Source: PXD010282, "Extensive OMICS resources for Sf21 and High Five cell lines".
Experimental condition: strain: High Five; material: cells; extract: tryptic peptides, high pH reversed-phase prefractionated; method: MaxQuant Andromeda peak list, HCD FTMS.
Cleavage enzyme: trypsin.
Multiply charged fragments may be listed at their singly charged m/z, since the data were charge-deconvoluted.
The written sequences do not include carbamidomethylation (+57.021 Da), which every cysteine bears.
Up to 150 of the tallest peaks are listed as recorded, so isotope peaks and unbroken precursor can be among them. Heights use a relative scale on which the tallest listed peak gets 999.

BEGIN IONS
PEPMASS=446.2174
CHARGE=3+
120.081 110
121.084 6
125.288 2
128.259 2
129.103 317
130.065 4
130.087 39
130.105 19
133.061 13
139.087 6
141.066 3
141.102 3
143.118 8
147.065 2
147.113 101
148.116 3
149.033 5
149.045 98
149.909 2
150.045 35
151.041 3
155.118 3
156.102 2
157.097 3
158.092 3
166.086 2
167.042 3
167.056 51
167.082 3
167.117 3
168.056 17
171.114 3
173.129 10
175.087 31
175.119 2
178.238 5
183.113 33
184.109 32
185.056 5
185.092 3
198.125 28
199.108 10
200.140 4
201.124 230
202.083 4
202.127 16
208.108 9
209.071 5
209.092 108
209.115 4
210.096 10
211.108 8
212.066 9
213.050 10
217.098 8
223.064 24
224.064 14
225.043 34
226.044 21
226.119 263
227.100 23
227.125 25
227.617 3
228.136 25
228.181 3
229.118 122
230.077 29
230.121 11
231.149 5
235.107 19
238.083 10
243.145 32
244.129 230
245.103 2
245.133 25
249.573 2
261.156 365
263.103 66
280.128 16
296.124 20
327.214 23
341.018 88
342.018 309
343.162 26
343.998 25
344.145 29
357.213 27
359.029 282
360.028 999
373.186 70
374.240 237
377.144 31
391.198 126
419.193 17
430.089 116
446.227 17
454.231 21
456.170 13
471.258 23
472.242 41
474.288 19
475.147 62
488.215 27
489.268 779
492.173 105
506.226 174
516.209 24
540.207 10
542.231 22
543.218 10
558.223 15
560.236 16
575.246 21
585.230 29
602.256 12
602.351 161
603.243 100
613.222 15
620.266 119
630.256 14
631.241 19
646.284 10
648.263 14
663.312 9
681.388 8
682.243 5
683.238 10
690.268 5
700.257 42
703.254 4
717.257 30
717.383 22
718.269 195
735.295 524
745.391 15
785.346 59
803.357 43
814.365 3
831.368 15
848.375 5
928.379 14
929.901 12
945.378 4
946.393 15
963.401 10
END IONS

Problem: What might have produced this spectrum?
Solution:
#1 DKFDNDLDLNK (high, 99%)

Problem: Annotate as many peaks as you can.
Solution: imm F at 120.08, imm F M+1 at 121.08, y1-H2O at 129.10, y1-NH3 at 130.09, y1-H2O M+1 at 130.11, y1 at 147.11, y1 M+1 at 148.12, int(LN-CO) at 200.14, int(DL-CO) at 201.12, int(DN-CO) at 202.08, int(DL-CO) M+1 at 202.13, b2-H2O at 226.12, b2-NH3 at 227.10, b2-H2O M+1 at 227.13, int(LN) at 228.14, int(DL) at 229.12, int(DN) at 230.08, int(DL) M+1 at 230.12, int(FD-CO) at 235.11, y2-H2O at 243.15, b2 at 244.13, b4-NH3 2+ at 245.10, b2 M+1 at 245.13, y2 at 261.16, int(FD) at 263.10, int(NDL) at 343.16, int(DLD) at 344.15, y3-NH3 at 357.21, b3-H2O at 373.19, y3 at 374.24, int(FDN) at 377.14, b3 at 391.20, y4-H2O at 471.26, y4-NH3 at 472.24, b4-H2O at 488.22, y4 at 489.27, int(FDND) at 492.17, b4 at 506.23, b5-H2O at 602.26, y5 at 602.35, b5-NH3 at 603.24, b5 at 620.27, y6 at 717.38, b6-NH3 at 718.27, b6 at 735.30, b7 at 848.38, b8 at 963.40

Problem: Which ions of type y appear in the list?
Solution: y1, y2, y3, y4, y5 and y6.